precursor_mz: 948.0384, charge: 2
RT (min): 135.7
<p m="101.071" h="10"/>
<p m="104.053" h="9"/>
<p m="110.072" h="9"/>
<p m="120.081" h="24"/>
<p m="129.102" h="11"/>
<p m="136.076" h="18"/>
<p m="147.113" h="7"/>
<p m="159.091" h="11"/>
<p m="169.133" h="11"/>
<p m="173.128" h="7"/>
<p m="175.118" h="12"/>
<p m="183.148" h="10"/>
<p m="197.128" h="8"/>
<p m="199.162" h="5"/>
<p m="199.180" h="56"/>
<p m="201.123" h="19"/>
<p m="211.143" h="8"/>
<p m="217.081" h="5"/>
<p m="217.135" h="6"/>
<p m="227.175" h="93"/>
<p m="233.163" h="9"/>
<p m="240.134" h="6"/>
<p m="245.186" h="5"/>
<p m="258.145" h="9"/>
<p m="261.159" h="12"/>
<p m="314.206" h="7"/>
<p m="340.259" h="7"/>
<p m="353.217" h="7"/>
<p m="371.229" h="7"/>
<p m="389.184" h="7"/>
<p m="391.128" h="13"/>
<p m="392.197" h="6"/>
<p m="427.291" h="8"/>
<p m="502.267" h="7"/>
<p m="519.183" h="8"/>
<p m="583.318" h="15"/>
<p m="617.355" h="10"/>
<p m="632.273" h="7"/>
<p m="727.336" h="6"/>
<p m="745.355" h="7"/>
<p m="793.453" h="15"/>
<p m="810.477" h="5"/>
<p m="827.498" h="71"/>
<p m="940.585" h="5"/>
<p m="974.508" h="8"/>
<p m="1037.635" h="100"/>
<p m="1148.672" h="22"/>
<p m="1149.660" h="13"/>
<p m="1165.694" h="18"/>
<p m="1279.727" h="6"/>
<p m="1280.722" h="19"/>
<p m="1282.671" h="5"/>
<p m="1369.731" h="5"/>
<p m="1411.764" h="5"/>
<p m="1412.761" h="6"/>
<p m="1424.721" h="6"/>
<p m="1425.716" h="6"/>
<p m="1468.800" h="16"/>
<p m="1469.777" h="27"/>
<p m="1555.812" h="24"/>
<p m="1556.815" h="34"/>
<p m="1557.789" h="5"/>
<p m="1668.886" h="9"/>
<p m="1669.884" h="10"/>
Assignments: y2 (245.186); y7 (827.498); y8 (940.585); y9 (1037.635); y10 (1165.694); y11 (1280.722); y12 (1411.764); y14 (1555.812); y15 (1668.886); b2 (227.175); b3 (340.259); b4 (427.291); y7-17 (810.477); y10-17 (1148.672); a2 (199.180); internal IS-28 (173.128); internal PL-28 (183.148); internal IS (201.123); internal PL (211.143); internal TD (217.081); internal ISG-18 (240.134); internal ISG (258.145); internal LIS (314.206); internal LISG (371.229); internal ISGM (389.184); internal SGMD (391.128); internal PLRTD (583.318); imm(Q) (101.071); imm(M) (104.053); y12 13C (1412.761); y14 13C (1556.815); y15 13C (1669.884)
Best hit: LLISGMDQPLPLRTDLI
Reliability: 0.99
Formula: C85H147N21O25S | Cleavages seen: 10 of 16 | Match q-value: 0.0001 | Species: Mus musculus

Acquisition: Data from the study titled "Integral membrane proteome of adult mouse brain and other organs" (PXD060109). This sample is of Mus musculus origin. The sample: genotype: wild type; material: spleen; extract: integral membrane fraction (carbonate-extracted); time: adult. Digest: trypsin.